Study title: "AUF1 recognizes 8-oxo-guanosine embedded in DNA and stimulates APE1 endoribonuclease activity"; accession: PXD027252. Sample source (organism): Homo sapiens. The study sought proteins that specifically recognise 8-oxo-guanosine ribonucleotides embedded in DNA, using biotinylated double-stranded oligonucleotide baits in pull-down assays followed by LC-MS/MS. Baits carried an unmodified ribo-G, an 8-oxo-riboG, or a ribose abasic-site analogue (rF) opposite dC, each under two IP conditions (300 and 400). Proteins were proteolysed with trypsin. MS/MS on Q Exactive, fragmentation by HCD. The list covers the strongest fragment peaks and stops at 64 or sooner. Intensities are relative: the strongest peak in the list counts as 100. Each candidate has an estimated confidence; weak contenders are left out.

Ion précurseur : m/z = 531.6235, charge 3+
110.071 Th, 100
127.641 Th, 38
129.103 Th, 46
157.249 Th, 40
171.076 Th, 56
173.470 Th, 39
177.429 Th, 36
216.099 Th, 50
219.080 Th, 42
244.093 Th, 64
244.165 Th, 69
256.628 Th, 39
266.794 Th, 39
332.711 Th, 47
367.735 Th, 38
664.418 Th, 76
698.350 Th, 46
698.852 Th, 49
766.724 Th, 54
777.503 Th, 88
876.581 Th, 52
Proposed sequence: NEVDMQVLHLLGPK
Confidence in the match: 0.90
Modifications: none
Molecular formula: C70H117N19O21S
Calculated monoisotopic mass: 1591.8392 Da
Matched intensity: 53%
Source protein: Glutamine--tRNA ligase (QARS1, P47897)
Neutral mass: 1591.849 Da
Order taken from the database: N1-E2, V3-Q6, H9-G12, P13-K14
Fragment ions:
- 110.071: immonium H
- 129.103: y1-H2O
- 216.099: a2
- 244.093: b2
- 244.165: y2
- 332.711: y6++
- 664.418: y6
- 777.503: y7
- 876.581: y8